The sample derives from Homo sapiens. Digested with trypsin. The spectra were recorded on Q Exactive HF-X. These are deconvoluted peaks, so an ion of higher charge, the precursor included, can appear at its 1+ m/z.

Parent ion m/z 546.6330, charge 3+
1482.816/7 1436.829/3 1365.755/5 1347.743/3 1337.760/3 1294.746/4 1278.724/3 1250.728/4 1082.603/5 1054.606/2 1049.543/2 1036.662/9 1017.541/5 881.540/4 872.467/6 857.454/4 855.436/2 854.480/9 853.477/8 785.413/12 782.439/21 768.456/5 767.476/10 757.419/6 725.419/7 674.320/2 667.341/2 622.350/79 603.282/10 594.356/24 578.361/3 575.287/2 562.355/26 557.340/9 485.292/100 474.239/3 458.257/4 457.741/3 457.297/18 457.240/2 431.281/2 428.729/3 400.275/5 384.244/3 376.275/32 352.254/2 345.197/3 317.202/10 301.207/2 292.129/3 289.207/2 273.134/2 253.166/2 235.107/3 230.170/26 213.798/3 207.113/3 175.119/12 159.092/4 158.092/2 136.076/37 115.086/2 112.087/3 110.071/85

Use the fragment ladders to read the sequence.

The precursor has m/z 546.6330 and charge 3+, which gives a neutral mass of 1636.877 Da.

Start at 19.018 (water plus a proton) and follow the y series from the C-terminus:
y1 376.275: +357.257 = K(+229.16)
y2 562.355: +186.080 = W
y3 725.419: +163.064 = Y
y4 782.439: +57.020 = G
y5 853.477: +71.038 = A
MH+ exceeds the last y ion by 784.41, corresponding to a gap, left open

With a proton (1.007) as the starting point, the b ladder from the N-terminus reads:
b1 317.202: +316.195 = S with the terminal +229.16
b3 485.292: +168.090 = a gap consistent with A + P
b4 622.350: +137.058 = H
b5 785.413: +163.063 = Y

These steps get as far as [+229.1629]-S{168.090}HYAGYWK[+229.1629], leaving the gaps open.

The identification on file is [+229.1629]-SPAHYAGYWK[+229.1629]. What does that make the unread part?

168.090 Da is PA, whose residues add up to 168.090.
The peptide's calculated mass is 1636.877 Da.

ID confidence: very strong, 99%
Labelled peaks: 110.071 is imm(H), 136.076 is imm(Y), 159.092 is imm(W), 207.113 is internal-YA-CO, 230.170 is whole tag, 235.107 is internal-YA, 289.207 is a1, 292.129 is internal-YAG, 317.202 is b1, 376.275 is y1, 428.729 is b6 2+, 457.240 is b7 2+, 457.297 is a3, 485.292 is b3, 562.355 is y2, 594.356 is a4, 622.350 is b4, 725.419 is y3, 757.419 is a5, 782.439 is y4, 785.413 is b5, 853.477 is y5